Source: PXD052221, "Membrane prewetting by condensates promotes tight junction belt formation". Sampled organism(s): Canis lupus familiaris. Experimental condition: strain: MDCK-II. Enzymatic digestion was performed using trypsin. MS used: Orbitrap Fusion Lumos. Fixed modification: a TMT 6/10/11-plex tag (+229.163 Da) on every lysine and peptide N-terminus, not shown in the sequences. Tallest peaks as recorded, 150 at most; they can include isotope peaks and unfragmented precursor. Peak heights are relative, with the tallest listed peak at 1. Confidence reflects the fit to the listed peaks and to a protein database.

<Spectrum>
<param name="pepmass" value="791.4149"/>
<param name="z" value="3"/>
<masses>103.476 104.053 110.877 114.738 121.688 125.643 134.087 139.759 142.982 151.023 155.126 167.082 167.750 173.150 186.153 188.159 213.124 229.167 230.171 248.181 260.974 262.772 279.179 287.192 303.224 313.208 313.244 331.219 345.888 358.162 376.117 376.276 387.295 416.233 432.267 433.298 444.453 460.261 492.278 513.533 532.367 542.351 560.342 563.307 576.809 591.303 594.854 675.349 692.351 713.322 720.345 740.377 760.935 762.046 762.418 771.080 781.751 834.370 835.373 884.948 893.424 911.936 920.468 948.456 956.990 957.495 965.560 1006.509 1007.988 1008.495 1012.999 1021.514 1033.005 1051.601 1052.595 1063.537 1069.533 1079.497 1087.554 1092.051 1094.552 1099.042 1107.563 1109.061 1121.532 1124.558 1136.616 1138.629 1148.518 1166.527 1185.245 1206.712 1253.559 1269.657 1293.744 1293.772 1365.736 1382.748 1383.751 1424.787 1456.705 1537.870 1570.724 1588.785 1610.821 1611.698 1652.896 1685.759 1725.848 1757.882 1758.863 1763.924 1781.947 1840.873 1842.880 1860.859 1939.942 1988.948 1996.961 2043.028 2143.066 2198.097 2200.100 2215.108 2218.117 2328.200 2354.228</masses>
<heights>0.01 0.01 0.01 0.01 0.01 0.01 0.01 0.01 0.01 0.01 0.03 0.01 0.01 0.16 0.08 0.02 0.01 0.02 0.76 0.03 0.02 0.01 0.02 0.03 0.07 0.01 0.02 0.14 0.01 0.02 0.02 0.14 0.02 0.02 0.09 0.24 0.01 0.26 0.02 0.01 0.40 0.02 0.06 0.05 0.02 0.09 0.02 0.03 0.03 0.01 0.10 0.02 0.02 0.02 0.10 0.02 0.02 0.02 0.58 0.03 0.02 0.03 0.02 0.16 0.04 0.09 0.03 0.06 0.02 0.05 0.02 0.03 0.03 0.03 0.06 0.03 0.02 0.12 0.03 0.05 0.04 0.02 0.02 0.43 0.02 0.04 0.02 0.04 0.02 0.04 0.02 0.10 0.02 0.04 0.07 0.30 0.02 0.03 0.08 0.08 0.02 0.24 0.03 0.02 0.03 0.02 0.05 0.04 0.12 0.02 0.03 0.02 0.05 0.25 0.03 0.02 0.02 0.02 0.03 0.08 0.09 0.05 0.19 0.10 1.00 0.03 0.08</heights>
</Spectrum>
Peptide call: TEMEDLMSSKDDVGK [near certain, 99%]
Formula: C91[13C]12H173N20[15N]3O35S2
Mass error: +0.4 ppm
Protein: Myosin-9 (MYH9, Q258K2)
Taxon: Canis lupus
Residues the ladder does not order: none
Fragment assignments: 104.053 = imm M, 230.171 = tag ion, 303.224 = a1, 331.219 = b1, 358.162 = internal EDL, 376.117 = internal MED, 376.276 = y1, 432.267 = a2, 433.298 = y2, 460.261 = b2, 532.367 = y3, 560.342 = y6++, 563.307 = a3, 591.303 = b3, 594.854 = y7-H2O++, 675.349 = internal SKDD, 692.351 = a4, 720.345 = b4, 762.418 = y5, 835.373 = b5, 911.936 = b12-H2O++, 948.456 = b6, 956.990 = y13++, 957.495 = y13++ M+1, 1012.999 = y14-NH3++, 1021.514 = y14++, 1079.497 = b7, 1148.518 = b8-H2O, 1166.527 = b8, 1206.712 = y7, 1253.559 = b9, 1293.744 = y8, 1424.787 = y9, 1537.870 = y10, 1610.821 = b10, 1652.896 = y11, 1725.848 = b11, 1763.924 = y12-H2O, 1781.947 = y12, 1840.873 = b12, 1939.942 = b13, 1996.961 = b14